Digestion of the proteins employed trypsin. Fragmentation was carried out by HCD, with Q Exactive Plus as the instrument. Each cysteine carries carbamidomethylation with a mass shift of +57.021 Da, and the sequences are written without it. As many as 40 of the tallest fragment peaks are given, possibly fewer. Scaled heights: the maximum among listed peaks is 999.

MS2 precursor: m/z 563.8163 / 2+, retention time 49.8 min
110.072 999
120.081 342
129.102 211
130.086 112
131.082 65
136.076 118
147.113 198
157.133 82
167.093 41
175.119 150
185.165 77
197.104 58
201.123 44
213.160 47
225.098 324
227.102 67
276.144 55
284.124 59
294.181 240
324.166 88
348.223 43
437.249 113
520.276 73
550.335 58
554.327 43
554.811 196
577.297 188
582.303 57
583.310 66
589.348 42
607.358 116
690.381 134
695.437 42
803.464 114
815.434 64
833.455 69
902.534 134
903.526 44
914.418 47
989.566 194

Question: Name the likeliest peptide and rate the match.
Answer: HSVLLGPEFK
Chance of being right: 99%

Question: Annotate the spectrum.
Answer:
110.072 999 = Imm-H
120.081 342 = Imm-F
129.102 211 = y1-H2O
130.086 112 = y1-NH3
131.082 65 = ?
136.076 118 = ?
147.113 198 = y1
157.133 82 = ?
167.093 41 = ?
175.119 150 = ?
185.165 77 = internal VL-CO
197.104 58 = a2
201.123 44 = ?
213.160 47 = internal VL
225.098 324 = b2
227.102 67 = internal PE
276.144 55 = ?
284.124 59 = internal GPE
294.181 240 = y2
324.166 88 = b3
348.223 43 = ?
437.249 113 = b4
520.276 73 = y4
550.335 58 = b5
554.327 43 = ?
554.811 196 = parent-H2O 2+
577.297 188 = y5
582.303 57 = ?
583.310 66 = ?
589.348 42 = b6-H2O
607.358 116 = b6
690.381 134 = y6
695.437 42 = ?
803.464 114 = y7
815.434 64 = b8-H2O
833.455 69 = b8
902.534 134 = y8
903.526 44 = ?
914.418 47 = ?
989.566 194 = y9

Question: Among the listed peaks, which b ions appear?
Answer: b2, b3, b4, b5, b6 and b8.

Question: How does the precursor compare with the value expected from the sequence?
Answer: Calc. m/z 563.8164, error -0.2 ppm.